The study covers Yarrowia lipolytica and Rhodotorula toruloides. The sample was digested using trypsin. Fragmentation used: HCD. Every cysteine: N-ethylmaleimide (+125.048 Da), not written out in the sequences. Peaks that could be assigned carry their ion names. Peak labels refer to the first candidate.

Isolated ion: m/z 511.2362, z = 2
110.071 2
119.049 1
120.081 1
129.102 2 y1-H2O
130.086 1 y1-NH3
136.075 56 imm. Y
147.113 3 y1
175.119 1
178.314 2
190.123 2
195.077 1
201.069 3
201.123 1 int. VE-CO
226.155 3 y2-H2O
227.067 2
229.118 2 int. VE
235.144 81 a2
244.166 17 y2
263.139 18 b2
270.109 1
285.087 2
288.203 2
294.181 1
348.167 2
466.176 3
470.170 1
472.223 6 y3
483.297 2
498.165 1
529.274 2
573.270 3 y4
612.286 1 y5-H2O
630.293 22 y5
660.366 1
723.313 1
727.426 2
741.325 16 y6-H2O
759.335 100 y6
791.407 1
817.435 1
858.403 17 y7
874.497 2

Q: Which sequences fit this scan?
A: YVEGTCPK
Conf.: 99%

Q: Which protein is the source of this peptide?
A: methionine--tRNA ligase (FGENESH: predicted gene_3.344, A0A0K3CBL9, Rhodotorula toruloides), residues 177 to 184; it is shared, with other genes numbering 3.

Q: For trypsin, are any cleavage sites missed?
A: No missed cleavages.

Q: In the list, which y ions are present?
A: y1, y2, y3, y4, y5, y6 and y7.